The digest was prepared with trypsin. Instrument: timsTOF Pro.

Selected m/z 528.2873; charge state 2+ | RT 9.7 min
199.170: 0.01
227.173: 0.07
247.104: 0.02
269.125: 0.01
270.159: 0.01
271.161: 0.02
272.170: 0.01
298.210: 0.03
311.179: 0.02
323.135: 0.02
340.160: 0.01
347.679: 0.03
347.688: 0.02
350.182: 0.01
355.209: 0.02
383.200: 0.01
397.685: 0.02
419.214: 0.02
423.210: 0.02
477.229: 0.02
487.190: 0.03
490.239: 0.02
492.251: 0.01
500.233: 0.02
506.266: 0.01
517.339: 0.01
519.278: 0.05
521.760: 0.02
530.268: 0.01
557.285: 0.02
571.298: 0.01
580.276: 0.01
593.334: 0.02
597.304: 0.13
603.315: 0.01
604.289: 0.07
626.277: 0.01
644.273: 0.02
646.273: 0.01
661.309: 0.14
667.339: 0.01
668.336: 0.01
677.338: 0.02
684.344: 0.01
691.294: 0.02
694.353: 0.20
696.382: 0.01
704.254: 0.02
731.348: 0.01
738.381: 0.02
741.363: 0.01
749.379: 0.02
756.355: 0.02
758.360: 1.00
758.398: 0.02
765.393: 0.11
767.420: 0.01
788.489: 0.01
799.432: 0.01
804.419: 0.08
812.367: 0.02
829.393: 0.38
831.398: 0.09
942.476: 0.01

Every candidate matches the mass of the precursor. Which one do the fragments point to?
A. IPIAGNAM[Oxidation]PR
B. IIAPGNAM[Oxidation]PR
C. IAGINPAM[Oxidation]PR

Best fit: B

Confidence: 0.99
Ion assignments: 758.360 y7, 829.393 y8, 661.309 y6, 597.304 y6-CH4SO, 765.393 y8-CH4SO, 227.173 b2, 604.289 y5, 519.278 p-H2O(2+), 298.210 b3, 644.273 y6-NH3, 419.214 y3, 812.367 y8-NH3, 490.239 y4, 355.209 y3-CH4SO, 942.476 y9, 269.125 int(PGN), 272.170 y2, 340.160 int(APGN)